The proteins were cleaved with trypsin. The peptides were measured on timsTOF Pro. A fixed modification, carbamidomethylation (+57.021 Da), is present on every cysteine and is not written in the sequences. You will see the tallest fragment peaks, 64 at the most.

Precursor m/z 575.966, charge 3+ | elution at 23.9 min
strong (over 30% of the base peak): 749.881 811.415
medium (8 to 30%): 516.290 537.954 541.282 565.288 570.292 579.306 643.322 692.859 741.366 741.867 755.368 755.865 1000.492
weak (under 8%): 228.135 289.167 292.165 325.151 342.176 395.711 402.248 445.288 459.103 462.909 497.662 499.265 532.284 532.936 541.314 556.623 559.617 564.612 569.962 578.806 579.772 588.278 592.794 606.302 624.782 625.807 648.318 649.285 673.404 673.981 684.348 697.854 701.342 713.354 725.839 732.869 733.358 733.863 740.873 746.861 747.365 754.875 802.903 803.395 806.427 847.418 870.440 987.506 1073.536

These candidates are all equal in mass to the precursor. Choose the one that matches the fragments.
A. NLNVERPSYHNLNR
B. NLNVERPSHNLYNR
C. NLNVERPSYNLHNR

(A)
Ion types: b and y; matched: 13 for A, 10 for B and 11 for C.

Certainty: high
What each peak is: 228.135 b2; 289.167 y2; 325.151 b3-NH3; 342.176 b3; 402.248 y3; 499.265 y4-NH3; 516.290 y4; 537.954 y13+++; 569.962 parent-H2O+++; 570.292 b5; 578.806 y9++; 643.322 y10++; 684.348 y11-NH3++; 692.859 y11++; 740.873 y12-H2O++; 741.366 y12-NH3++; 741.867 y12-NH3++ M+1; 749.881 y12++; 806.427 y13++; 1000.492 y8; 1073.536 b9